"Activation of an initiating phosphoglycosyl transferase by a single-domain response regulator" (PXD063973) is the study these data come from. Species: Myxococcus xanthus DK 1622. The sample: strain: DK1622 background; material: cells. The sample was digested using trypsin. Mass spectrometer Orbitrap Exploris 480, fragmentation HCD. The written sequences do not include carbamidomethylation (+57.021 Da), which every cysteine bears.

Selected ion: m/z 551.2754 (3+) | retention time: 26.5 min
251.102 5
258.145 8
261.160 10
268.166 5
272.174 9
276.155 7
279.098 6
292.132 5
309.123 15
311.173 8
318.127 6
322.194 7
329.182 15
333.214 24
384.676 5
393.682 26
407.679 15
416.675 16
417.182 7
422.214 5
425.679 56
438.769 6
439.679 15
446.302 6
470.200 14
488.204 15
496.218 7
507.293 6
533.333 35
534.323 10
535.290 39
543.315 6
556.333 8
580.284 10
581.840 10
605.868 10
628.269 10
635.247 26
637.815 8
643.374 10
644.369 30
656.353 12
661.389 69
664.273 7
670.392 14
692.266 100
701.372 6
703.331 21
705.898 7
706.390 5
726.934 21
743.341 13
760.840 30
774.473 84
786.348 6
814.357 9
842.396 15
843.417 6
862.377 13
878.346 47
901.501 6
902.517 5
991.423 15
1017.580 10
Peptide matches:
#1 RDESM(+15.99)GWLQSIVSK (confidence 0.99)
Monoisotopic mass: 1650.8036 Da
Error: +0.5 ppm
Matched intensity: 54%
Bond coverage: 8 of 13
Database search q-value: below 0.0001
Source protein: NADH-quinone oxidoreductase subunit B (nuoB, Q1D8S3)
Position in protein: 14-27
Matched peaks: 692.266 b6 | 774.473 y7 | 661.389 y6 | 878.346 b7 | 533.333 y5 | 644.369 y6-NH3 | 635.247 b5 | 333.214 y3 | 488.204 b4 | 439.679 b7^2+ | 329.182 internal LQS | 309.123 b5-H2O^2+ | 991.423 b8 | 470.200 b4-H2O | 643.374 y6-H2O | 628.269 b6-CH4SO | 1017.580 y9 | 311.173 internal LQS-H2O | 664.273 a6 | 496.218 b8^2+ | 322.194 y6-H2O^2+ | 446.302 y4 | 318.127 b5^2+